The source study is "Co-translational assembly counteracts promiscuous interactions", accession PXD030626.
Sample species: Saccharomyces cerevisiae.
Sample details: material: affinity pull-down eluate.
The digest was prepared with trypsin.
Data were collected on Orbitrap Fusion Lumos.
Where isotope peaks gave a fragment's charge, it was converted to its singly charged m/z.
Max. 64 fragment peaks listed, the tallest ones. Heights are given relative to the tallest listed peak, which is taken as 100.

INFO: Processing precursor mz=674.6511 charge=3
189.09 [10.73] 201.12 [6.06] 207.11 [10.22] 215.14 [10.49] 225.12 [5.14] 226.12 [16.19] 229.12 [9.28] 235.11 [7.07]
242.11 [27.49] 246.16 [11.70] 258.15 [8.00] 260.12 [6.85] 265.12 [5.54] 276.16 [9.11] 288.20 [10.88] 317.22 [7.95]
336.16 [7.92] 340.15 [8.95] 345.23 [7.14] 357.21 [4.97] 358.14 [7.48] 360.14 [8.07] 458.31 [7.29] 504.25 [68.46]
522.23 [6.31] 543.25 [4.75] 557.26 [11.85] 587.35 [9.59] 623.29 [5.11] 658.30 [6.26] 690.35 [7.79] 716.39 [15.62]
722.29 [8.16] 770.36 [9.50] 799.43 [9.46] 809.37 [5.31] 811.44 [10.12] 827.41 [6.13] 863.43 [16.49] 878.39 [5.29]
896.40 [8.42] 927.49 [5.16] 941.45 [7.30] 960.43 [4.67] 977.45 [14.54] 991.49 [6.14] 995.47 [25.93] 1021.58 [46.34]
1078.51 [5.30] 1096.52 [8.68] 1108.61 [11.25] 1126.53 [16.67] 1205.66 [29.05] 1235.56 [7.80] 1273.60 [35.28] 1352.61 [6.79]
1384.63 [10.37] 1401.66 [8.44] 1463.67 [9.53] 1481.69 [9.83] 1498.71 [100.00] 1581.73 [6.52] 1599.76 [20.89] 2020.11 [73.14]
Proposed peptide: STAYTPQFGQNHSVPMEK
Match probability: 99%
Elemental formula: C88H132N24O29S
Precursor mass error: +0.1 ppm
Bond coverage: 12 of 17
Protein match: COPII coat assembly protein SEC16 (SEC16, P48415)
Species: Saccharomyces cerevisiae
Neutral mass: 2020.931 Da
Stretches of unproven order: S1-T2, G9-Q10, S13-V14, P15-M16, E17-K18
Fragment annotation: b2 = 189.09, int AY-CO = 207.11, int PQ = 226.12, int AY = 235.11, b3-H2O = 242.11, y2-H2O = 258.15, b3 = 260.12, int YT = 265.12, y2 = 276.16, int TAY = 336.16, int PME = 358.14, y4 = 504.25, y6 = 690.35, y7 = 827.41, y8 = 941.45, y10 = 1126.53, y11 = 1273.60, y12-NH3 = 1384.63, y12 = 1401.66, y13-NH3 = 1481.69, y13 = 1498.71, y14 = 1599.76